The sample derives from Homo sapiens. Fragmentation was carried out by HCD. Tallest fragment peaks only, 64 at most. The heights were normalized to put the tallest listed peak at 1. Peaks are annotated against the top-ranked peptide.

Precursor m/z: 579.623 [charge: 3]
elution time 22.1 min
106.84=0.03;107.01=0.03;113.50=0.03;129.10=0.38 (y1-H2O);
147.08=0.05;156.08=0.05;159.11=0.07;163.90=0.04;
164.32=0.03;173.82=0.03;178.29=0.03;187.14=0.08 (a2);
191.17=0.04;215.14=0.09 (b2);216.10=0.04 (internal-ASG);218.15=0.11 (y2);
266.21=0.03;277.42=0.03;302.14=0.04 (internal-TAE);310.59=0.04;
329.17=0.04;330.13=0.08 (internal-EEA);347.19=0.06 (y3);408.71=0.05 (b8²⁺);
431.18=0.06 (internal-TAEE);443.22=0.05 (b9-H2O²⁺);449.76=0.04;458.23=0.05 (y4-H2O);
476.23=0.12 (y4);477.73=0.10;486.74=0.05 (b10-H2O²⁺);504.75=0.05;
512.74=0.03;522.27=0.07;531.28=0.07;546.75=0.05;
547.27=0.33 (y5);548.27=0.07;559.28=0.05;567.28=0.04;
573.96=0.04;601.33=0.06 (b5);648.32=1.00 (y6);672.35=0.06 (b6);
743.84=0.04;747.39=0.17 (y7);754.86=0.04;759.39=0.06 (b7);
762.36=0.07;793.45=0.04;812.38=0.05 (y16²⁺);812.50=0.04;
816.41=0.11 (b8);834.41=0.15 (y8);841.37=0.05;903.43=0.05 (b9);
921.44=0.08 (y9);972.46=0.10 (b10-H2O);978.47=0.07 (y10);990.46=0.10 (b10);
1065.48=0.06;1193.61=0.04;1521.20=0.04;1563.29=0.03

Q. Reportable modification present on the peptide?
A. Nope.

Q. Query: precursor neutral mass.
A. It comes to 1735.847 Da, via (m/z − 1.00728) × 3.

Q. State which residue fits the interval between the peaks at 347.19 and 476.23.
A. The gap comes to 129.04. The residue that fits is glutamate (E), residue mass 129.04.

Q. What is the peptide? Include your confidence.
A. ITKEEASGSSVTAEEAK (prob. 99%)

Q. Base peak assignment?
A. That peak, m/z 648.32, is y6: the last 6 residues (TAEEAK), charge 1+.

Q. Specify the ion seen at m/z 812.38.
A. The peak at m/z 812.38 is assigned to y16²⁺, which represents the last 16 residues (TKEEASGSSVTAEEAK), charge 2+.

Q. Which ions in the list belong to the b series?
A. b2, b5, b6, b7, b8, b9 and b10.